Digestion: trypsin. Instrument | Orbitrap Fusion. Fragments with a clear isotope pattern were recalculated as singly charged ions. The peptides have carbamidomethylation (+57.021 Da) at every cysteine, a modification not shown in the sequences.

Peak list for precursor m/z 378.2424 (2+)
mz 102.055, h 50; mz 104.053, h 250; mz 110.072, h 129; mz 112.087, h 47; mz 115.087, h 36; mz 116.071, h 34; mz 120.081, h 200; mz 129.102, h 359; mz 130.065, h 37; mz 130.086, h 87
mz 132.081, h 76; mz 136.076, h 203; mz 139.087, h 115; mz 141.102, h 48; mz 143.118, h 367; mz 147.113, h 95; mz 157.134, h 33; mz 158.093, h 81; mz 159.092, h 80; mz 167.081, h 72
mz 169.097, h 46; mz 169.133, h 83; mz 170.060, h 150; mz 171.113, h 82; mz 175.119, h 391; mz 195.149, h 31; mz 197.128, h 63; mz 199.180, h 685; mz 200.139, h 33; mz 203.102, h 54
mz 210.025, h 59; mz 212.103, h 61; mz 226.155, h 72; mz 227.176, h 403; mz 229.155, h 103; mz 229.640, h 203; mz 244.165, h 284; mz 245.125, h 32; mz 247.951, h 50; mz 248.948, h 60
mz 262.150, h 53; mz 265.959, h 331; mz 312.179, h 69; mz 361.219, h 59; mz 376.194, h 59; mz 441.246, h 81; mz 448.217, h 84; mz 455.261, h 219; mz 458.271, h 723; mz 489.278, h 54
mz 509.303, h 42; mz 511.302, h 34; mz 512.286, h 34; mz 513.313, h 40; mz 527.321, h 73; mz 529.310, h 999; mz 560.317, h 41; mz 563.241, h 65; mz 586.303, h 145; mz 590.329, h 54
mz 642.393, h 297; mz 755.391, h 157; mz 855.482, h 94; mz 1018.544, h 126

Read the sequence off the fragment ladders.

The precursor sits at m/z 378.2424 with charge 2+, so the neutral mass is 754.470 Da.

y series, read from the C-terminus, starting from water plus a proton (19.018):
y1 175.119: +156.101 = R
y2 262.150: +87.031 = S
y3 361.219: +99.069 = V
y4 458.271: +97.052 = P
y5 529.310: +71.039 = A
y6 642.393: +113.083 = L/I
The gap from the last y ion to the whole peptide (MH+) is 113.08, which corresponds to L/I

The peptide in the match is ILAPVSR, at 754.470 Da by calculation. The mass differences alone cannot distinguish L from I.

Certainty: very strong
Assignments: {"175.119": "y1", "262.150": "y2", "361.219": "y3", "458.271": "y4", "229.640": "y4^2+", "529.310": "y5", "642.393": "y6", "227.176": "b2", "158.093": "y1-NH3", "245.125": "y2-NH3", "441.246": "y4-NH3", "511.302": "y5-H2O", "512.286": "y5-NH3", "199.180": "a2", "141.102": "AP-CO internal", "169.097": "AP internal", "169.133": "PV-CO internal", "197.128": "PV internal", "112.087": "Imm-R-NH3"}